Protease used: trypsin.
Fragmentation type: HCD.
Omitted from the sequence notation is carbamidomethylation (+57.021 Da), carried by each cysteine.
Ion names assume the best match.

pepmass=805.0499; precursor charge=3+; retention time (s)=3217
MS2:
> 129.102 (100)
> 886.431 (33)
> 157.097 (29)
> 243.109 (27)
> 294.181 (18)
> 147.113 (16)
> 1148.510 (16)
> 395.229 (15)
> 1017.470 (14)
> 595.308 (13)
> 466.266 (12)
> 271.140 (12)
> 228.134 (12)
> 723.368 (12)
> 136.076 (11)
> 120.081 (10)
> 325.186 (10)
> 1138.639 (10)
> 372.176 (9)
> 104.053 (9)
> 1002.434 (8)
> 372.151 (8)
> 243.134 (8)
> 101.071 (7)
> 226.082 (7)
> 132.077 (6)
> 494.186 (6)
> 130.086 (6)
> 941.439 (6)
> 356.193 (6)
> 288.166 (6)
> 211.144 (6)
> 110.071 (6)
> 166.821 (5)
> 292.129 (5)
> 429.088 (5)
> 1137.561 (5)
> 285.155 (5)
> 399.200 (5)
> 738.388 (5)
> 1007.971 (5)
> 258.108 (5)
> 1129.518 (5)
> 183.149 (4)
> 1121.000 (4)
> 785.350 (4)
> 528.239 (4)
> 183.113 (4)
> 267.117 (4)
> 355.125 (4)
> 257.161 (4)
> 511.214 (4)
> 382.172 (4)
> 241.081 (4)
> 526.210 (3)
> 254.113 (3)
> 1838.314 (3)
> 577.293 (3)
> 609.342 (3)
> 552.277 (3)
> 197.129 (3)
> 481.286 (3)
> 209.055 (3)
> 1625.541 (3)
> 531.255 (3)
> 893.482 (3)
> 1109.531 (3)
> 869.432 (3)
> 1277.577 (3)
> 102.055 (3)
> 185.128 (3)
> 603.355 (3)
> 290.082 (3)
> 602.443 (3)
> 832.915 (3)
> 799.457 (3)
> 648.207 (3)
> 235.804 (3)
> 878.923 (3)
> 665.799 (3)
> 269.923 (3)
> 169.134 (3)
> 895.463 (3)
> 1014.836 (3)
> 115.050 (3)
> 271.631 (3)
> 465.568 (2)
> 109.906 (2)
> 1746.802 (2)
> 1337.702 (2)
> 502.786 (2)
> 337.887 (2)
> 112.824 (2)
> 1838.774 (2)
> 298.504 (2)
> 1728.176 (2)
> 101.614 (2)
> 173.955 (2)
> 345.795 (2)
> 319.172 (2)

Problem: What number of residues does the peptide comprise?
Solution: Peptide length = 19 residues.

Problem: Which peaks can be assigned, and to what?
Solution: 101.071 Q immonium | 102.055 E immonium | 104.053 M immonium | 120.081 F immonium | 129.102 a_1 | 130.086 y_1-17 | 136.076 Y immonium | 147.113 y_1 | 157.097 b_1 | 169.134 internal PV-28 | 197.129 internal PV | 228.134 internal VQ | 243.109 internal NQ | 254.113 b_2-17 | 258.108 internal QE | 271.140 b_2 | 292.129 internal YQ | 294.181 y_2 | 325.186 internal PVQ | 372.151 internal NQE | 382.172 b_3-17 | 395.229 y_3 | 399.200 b_3 | 466.266 y_4 | 481.286 internal QRPV | 511.214 b_4-17 | 528.239 b_4 | 577.293 y_5-18 | 595.308 y_5 | 723.368 y_6 | 878.923 y_14^2 | 886.431 y_7 | 941.439 b_7 | 1007.971 y_16^2 | 1017.470 y_8 | 1137.561 b_9 | 1148.510 y_9

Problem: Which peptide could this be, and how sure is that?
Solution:
- (carb)-INQEEQRPVQMMYQEATFK: near certain, 99%

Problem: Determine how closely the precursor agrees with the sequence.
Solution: +3.2 ppm, based on a calculated m/z of 805.0473.

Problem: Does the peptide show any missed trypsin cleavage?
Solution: None present.

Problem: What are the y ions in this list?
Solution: y1, y2, y3, y4, y5, y6, y7, y8, y9, y14 and y16.

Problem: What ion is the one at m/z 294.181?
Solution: The ion observed at m/z 294.181 is y_2. It represents the last 2 residues (FK), charge 1+.